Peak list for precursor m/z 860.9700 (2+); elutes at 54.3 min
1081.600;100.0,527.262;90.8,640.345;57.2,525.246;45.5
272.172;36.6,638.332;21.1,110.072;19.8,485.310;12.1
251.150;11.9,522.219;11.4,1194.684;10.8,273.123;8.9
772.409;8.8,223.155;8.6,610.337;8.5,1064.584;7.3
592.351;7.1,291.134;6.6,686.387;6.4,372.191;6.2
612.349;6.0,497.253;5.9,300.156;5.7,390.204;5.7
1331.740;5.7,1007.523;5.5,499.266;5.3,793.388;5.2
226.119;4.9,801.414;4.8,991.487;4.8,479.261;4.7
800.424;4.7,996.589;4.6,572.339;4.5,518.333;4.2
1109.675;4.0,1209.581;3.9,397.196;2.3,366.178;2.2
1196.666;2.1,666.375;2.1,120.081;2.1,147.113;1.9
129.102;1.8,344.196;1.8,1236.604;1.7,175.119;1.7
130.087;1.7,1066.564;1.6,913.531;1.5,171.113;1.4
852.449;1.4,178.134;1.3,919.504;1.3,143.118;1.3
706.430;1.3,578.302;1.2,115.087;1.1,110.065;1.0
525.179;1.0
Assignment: [Acetyl]-FTVHIPALNNSPQLK [99%]
Formula: C79H125N21O22 | Monoisotopic mass: 1719.9308 Da | Mass error: -3.1 ppm | Source protein: Sorting nexin-15 (SNX15, Q9NRS6) | Residues: 106-120 | Species: Homo sapiens | Precursor neutral mass: 1719.925 Da | Stretches of unproven order: F1-T2, P6-L8, P12-L14
Peak annotations: 1081.600 y10, 527.262 b4, 640.345 b5, 110.072 imm H, 485.310 y4, 251.150 internal HI, 1194.684 y11, 273.123 b2-H2O, 223.155 internal HI-CO, 291.134 b2, 686.387 y6, 372.191 b3-H2O, 612.349 a5, 390.204 b3, 1331.740 y12, 499.266 a4, 226.119 internal PQ, 800.424 y7, 572.339 y5, 666.375 y12²⁺, 120.081 imm F, 147.113 y1, 129.102 y1-H2O, 130.087 y1-NH3

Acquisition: The origin of the sample is Homo sapiens. Protein cleavage by trypsin. Fragmentation was done with HCD.